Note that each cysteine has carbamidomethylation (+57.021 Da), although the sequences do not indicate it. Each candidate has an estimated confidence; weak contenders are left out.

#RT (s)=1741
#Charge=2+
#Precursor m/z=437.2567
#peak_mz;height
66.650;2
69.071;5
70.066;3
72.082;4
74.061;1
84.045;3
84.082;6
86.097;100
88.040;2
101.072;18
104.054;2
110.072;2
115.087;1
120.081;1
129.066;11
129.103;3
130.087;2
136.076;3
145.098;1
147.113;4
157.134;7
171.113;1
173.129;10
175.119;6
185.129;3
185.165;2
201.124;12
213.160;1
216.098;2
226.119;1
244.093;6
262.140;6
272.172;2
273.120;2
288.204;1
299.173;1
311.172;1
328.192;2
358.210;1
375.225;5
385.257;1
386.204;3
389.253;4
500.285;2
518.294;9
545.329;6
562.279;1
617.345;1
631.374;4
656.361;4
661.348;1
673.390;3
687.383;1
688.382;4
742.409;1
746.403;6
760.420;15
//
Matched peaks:
147.113: y1 +K
262.140: y2 +D
375.225: y3 +L
545.329: y5 +GL
673.390: y6 +Q
760.420: y7 +S
201.124: b2 +IS
386.204: b4 +QG
129.103: y1-H2O
130.087: y1-NH3
656.361: y6-NH3
328.192: y6-H2O²⁺
742.409: y7-H2O
311.172: b3-H2O
173.129: a2
358.210: a4
171.113: int. GL
216.098: int. SQ
273.120: int. SQG
299.173: int. QGL
84.045: imm Q-NH3
84.082: imm K-NH3
86.097: imm L/I
88.040: imm D
101.072: imm Q
Peptide call: ISQGLLDK (99%)
Modifications: none
Elemental formula: C38H68N10O13
Monoisotopic mass: 872.4967 Da
Mass error: +2.4 ppm
Matched intensity: 68%
Cleavages seen: 7 of 7
Neutral mass: 872.499 Da
Stretches of unproven order: none
Likely interfering peptide: GADIETLR, charge 2, m/z 437.74; its peaks: b2 129.066, y1 175.119, b3 244.093, y2 288.204, y3 389.253, y4 518.294, y5 631.374, y6 746.403

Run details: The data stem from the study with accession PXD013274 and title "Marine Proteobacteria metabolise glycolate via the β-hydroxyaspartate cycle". The sample is from Paracoccus denitrificans PD1222. Sample details: strain: PD1222; material: cells; time: mid-exponential phase; extract: SDS lysate, tryptic peptides (SP3). enzyme=trypsin. Instrument = Q Exactive.